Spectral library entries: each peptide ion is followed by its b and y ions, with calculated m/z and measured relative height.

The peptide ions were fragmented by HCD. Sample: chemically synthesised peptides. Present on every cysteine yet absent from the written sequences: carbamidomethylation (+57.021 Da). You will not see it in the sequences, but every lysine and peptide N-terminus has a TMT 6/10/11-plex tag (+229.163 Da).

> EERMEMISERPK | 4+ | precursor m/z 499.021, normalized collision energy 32
237.168 26 y(2)^2+
315.218 22 y(3)^2+
322.682 28 b(3)^2+
359.213 39 b(1)
376.276 35 y(1)
379.740 6 y(4)^2+
423.256 33 y(5)^2+
452.723 25 b(5)^2+
473.328 96 y(2)
479.798 43 y(6)^2+
488.255 17 b(2)
502.609 22 y(10)^3+
507.585 79 b(10)^3+
518.244 15 b(6)^2+
539.936 17 b(11)^3+
545.318 64 y(7)^2+
545.623 100 y(11)^3+
574.786 29 b(7)^2+
609.839 32 y(8)^2+
618.302 29 b(8)^2+
675.360 28 y(9)^2+
682.823 35 b(9)^2+

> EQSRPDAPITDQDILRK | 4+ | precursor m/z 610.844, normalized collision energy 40
266.692 1 y(2)^2+
323.234 2 y(3)^2+
359.213 10 b(1)
365.706 15 b(4)^2+
376.276 22 y(1)
379.776 44 y(4)^2+
414.232 1 b(5)^2+
437.290 3 y(5)^2+
471.746 100 b(6)^2+
476.619 1 y(10)^3+
487.271 12 b(2)
501.319 43 y(6)^2+
507.264 19 b(7)^2+
532.377 1 y(2)
555.791 7 b(8)^2+
558.832 3 y(7)^2+
574.303 7 b(3)
609.356 13 y(8)^2+
612.333 12 b(9)^2+
623.025 1 y(14)^3+
662.857 5 b(10)^2+
665.898 8 y(9)^2+
689.034 3 b(16)^3+
694.722 3 y(16)^3+
714.425 31 y(10)^2+
720.370 30 b(11)^2+
730.405 2 b(4)
749.943 28 y(11)^2+
758.545 3 y(4)
784.399 6 b(12)^2+
807.457 3 y(12)^2+
827.457 1 b(5)
841.913 32 b(13)^2+
855.983 9 y(13)^2+
873.572 1 y(5)
898.455 2 b(14)^2+
942.484 5 b(6)
954.997 2 b(15)^2+
1001.630 2 y(6)
1013.521 1 b(7)
1116.657 2 y(7)
1217.705 5 y(8)
1324.706 1 b(10)
1330.789 2 y(9)
1427.842 1 y(10)
1439.733 1 b(11)

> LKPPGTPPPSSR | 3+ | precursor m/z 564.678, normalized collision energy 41
175.119 40 y(1)
223.622 2 y(4)^2+
262.151 6 y(2)
272.148 19 y(5)^2+
320.674 16 y(6)^2+
343.254 55 b(1)
349.183 3 y(3)
350.760 75 b(2)^2+
399.286 17 b(3)^2+
446.236 30 y(4)
447.812 1 b(4)^2+
448.235 6 y(9)^2+
476.323 54 b(5)^2+
496.762 14 y(10)^2+
526.847 92 b(6)^2+
543.289 49 y(5)
575.373 3 b(7)^2+
640.341 99 y(6)
675.391 23 y(11)^2+
700.512 35 b(2)
741.389 8 y(7)
759.458 7 b(11)^2+
797.565 2 b(3)
798.410 17 y(8)
895.463 42 y(9)
951.639 4 b(5)
992.516 100 y(10)
1052.687 8 b(6)

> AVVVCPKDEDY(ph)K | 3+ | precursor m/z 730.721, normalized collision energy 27
301.207 13 b(1)
376.276 16 y(1)
400.276 13 b(2)
499.344 9 b(3)
598.413 15 b(4)
606.881 21 b(7)^2+
619.305 51 y(2)
664.394 100 b(8)^2+
716.860 25 y(7)^2+
728.915 28 b(9)^2+
734.332 10 y(3)
758.443 12 b(5)
786.429 96 b(10)^2+
796.875 17 y(8)^2+
846.409 20 y(9)^2+
863.375 14 y(4)
895.944 14 y(10)^2+
945.478 17 y(11)^2+
978.402 9 y(5)

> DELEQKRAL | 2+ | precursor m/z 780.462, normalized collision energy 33
345.197 18 b(1)
359.240 4 y(3)
422.782 7 y(5)^2+
474.240 15 b(2)
487.303 2 y(6)^2+
543.845 15 y(7)^2+
587.324 7 b(3)
601.345 2 b(6)^2+
608.367 100 y(8)^2+
679.396 28 b(7)^2+
714.914 16 b(8)^2+
716.366 15 b(4)
716.498 3 y(4)
844.425 2 b(5)
844.557 12 y(5)
973.599 4 y(6)
1086.683 6 y(7)
1201.683 2 b(6)
1215.726 8 y(8)

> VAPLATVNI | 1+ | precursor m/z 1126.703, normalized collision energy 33
246.145 6 y(2)
329.239 54 b(1)
345.213 1 y(3)
400.276 100 b(2)
446.261 2 y(4)
497.328 10 b(3)
517.298 1 y(5)
610.413 44 b(4)
681.450 53 b(5)
727.435 13 y(7)
782.497 46 b(6)
798.472 7 y(8)
881.566 23 b(7)
995.609 17 b(8)

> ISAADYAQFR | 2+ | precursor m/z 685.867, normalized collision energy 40
175.119 47 y(1)
322.187 10 y(2)
343.254 33 b(1)
430.286 20 b(2)
450.246 5 y(3)
501.323 19 b(3)
521.283 8 y(4)
572.361 14 b(4)
684.346 89 y(5)
687.387 100 b(5)
799.373 4 y(6)
850.451 23 b(6)
870.410 3 y(7)
921.488 16 b(7)
941.448 6 y(8)
1028.480 21 y(9)
1049.547 5 b(8)
1196.615 4 b(9)

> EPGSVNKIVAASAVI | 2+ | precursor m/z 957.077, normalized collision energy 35
231.170 6 y(2)
302.207 3 y(3)
359.213 100 b(1)
456.266 2 b(2)
513.287 3 b(3)
585.848 28 b(7)^2+
600.319 4 b(4)
642.390 54 b(8)^2+
691.924 67 b(9)^2+
699.387 5 b(5)
727.443 73 b(10)^2+
762.961 64 b(11)^2+
777.974 2 y(14)^2+
806.477 85 b(12)^2+
813.430 5 b(6)
841.996 70 b(13)^2+
891.530 45 b(14)^2+
1100.724 2 y(9)
1170.688 3 b(7)
1214.767 2 y(10)
1554.942 5 y(14)